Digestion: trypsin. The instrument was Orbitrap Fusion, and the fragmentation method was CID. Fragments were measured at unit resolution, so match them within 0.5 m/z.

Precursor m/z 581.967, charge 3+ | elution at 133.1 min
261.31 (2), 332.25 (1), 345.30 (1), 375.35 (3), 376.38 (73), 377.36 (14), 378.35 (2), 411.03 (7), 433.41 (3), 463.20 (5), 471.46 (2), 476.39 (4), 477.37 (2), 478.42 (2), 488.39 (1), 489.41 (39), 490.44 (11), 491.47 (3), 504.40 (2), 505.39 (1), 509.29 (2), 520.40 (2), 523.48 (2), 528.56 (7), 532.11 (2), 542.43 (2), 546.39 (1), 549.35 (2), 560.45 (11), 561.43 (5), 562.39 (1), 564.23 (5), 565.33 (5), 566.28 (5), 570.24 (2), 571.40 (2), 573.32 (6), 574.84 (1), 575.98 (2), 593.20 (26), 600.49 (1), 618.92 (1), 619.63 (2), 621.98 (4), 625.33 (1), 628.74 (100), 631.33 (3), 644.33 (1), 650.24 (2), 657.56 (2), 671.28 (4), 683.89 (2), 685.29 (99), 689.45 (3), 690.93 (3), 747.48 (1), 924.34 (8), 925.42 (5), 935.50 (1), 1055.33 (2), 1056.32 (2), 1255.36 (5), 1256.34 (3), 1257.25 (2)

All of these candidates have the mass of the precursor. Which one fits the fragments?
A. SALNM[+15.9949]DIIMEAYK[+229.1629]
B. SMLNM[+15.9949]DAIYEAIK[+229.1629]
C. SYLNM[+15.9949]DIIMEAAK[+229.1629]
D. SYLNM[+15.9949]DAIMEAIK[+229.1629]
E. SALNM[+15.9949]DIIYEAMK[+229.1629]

Candidate D: SYLNM[+15.9949]DAIMEAIK[+229.1629].

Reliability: very high, 99%
Assigned peaks: 376.38 (y1) | 377.36 (y1 isotope) | 471.46 (y2-H2O) | 489.41 (y2) | 490.44 (y2 isotope) | 560.45 (y3 or y8^2+) | 593.20 (b10^2+) | 628.74 (b11^2+) | 685.29 (b12^2+) | 689.45 (y4) | 690.93 (y10^2+) | 924.34 (b8) | 925.42 (b8 isotope)